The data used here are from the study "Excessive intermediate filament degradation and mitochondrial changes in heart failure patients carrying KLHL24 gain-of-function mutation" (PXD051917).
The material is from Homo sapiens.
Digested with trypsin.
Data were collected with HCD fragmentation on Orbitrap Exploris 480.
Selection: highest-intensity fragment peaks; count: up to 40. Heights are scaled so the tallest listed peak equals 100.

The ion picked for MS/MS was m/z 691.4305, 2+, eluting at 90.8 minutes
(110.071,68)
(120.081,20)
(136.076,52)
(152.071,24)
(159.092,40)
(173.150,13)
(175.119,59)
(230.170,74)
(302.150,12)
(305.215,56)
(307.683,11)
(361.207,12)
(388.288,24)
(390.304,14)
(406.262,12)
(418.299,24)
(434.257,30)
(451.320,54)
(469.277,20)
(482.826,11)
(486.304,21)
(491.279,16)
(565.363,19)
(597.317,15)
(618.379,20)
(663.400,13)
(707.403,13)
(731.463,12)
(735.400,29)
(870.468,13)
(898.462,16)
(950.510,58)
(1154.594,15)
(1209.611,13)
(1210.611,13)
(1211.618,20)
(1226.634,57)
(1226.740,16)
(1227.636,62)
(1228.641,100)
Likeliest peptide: (tmtpro)-LAEIEAK(tmtpro) 0.40 or (tmtpro)-IAELAEK(tmtpro) 0.15 or none of these 0.45
Another sequence also explains some of the peaks.
Neutral mass: 1380.846 Da
Annotated peaks, assuming the first: cleaved tag (305.215), a(1) (390.304), b(1) (418.299), y(1) (451.320), b(3) (618.379), b(4) (731.463)